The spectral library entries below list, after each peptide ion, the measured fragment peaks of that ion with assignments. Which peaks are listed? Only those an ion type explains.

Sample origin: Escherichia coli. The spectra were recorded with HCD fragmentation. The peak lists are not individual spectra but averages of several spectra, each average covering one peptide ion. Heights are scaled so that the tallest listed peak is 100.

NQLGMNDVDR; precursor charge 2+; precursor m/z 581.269
<pre>
  (101.072, 5) <Imm-Q>
  (104.053, 5) <Imm-M>
  (158.093, 6) <y1-NH3>
  (175.119, 55) <y1>
  (215.114, 6) <a2>
  (226.082, 40) <b2-NH3>
  (243.109, 62) <b2>
  (290.146, 6) <y2>
  (338.183, 9) <b3-H2O>
  (339.166, 5) <b3-NH3>
  (356.193, 14) <b3>
  (389.214, 20) <y3>
  (504.241, 6) <y4>
  (618.285, 19) <y5>
  (749.325, 14) <y6>
  (789.321, 5) <y7-NH3>
  (806.346, 100) <y7>
  (919.431, 68) <y8>
</pre>
Confidence in the match: 99%